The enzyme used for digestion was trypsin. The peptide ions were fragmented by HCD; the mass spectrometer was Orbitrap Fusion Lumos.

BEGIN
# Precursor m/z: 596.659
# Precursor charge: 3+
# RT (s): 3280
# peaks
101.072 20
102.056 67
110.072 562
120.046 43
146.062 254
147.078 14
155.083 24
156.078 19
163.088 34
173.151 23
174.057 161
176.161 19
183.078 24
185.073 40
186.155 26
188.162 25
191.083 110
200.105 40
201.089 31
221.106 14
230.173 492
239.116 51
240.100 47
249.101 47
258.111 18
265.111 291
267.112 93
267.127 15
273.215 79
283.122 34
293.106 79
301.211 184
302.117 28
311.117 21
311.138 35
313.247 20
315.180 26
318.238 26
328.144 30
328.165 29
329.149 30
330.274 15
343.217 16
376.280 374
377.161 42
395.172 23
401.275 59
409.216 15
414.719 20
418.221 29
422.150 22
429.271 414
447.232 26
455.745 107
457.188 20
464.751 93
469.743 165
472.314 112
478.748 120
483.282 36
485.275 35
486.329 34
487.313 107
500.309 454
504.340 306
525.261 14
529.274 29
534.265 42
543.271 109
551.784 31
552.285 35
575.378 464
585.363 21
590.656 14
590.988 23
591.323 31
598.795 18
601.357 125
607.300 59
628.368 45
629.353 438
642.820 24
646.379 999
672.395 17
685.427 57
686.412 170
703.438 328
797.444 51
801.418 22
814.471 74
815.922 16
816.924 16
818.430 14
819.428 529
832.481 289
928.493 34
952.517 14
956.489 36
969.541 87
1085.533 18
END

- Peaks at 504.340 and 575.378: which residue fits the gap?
  The distance between the peaks is 71.038, which fits the residue mass of alanine (A), 71.037.

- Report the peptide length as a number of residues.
  It has 11 residues.

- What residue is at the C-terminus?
  Lysine [K].

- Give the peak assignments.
  376.280: y1, 504.340: y2, 575.378: y3, 703.438: y4, 832.481: y5, 969.541: y6, 485.275: y6 2+, 301.211: b1, 429.271: b2, 500.309: b3, 629.353: b4, 819.428: b5, 956.489: b6, 478.748: b6 2+, 1085.533: b7, 543.271: b7 2+, 607.300: b8 2+, 642.820: b9 2+, 486.329: y2-H2O, 487.313: y2-NH3, 685.427: y4-H2O, 686.412: y4-NH3, 814.471: y5-H2O, 952.517: y6-NH3, 483.282: b3-NH3, 801.418: b5-H2O, 469.743: b6-H2O 2+, 534.265: b7-H2O 2+, 273.215: a1, 401.275: a2, 472.314: a3, 601.357: a4, 928.493: a6, 590.656: parent-H2O 3+, 590.988: parent-NH3 3+, 183.078: int AE-H2O, 200.105: int QA, 201.089: int AE, 239.116: int HE-CO, 240.100: int EQ-H2O, 249.101: int HE-H2O, 258.111: int EQ, 267.112: int HE, 311.138: int QAE-H2O, 328.144: int W(+3.99)H, 328.165: int QAQ, 329.149: int QAE, 377.161: int HEQ-H2O, 395.172: int HEQ, 457.188: int EW(+3.99)H, 101.072: imm Q, 102.056: imm E, 110.072: imm H, 230.173: whole tag, 591.323: parent-NH3 3+ 13C

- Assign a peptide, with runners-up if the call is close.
  (+229.16)-AQAEW(+3.99)HEQAQK(+229.16) (90%)